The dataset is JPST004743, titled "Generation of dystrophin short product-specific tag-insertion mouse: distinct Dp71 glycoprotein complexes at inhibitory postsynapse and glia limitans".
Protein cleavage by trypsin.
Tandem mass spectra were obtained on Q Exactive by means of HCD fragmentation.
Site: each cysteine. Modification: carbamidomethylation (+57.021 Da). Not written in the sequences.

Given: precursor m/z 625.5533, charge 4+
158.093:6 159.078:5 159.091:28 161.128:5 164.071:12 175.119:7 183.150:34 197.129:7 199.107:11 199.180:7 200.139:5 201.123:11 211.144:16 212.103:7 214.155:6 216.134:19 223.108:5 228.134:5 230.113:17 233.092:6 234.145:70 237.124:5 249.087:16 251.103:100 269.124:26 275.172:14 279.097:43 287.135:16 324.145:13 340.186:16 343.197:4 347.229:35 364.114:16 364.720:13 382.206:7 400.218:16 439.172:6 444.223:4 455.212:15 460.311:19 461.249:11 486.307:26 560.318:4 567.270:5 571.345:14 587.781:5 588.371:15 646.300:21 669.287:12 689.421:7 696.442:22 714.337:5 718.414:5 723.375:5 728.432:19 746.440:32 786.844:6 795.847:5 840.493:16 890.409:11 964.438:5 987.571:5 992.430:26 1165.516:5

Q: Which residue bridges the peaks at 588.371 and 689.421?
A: Gap of 101.050 observed, consistent with residue mass 101.048 for threonine (T).

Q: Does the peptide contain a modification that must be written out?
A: Modifications to report: none.

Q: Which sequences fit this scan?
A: DYFKDWHPLEDGSYGTQIISK
Confidence in the match: 0.99
Also possible: none

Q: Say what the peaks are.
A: 159.078: internal GT, 159.091: immonium W, 183.150: internal PL-CO, 201.123: internal IS, 211.144: internal PL, 212.103: internal TQ-H2O, 216.134: y(2)-H2O, 230.113: internal TQ, 234.145: y(2), 251.103: a(2), 269.124: b(4)-NH3 2+, 279.097: b(2), 287.135: internal GTQ, 324.145: internal WH, 340.186: internal PLE, 343.197: internal TQI, 347.229: y(3), 364.720: y(7)-H2O 2+, 400.218: internal GTQI, 439.172: internal DWH, 455.212: internal PLED, 460.311: y(4), 567.270: internal KDWH, 571.345: y(5)-NH3, 588.371: y(5), 669.287: b(5), 689.421: y(6), 728.432: y(7)-H2O, 746.440: y(7), 786.844: b(13)-H2O 2+, 795.847: b(13) 2+, 964.438: a(7), 992.430: b(7)

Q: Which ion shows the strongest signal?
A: What appears at m/z 251.103 is a(2), namely the first 2 residues (DY), charge 1+, minus CO.

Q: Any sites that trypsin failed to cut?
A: No cut occurred after K4, so the count is 1.

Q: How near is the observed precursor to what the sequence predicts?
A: The theoretical value, m/z 625.5511, yields a relative error of +3.5 ppm.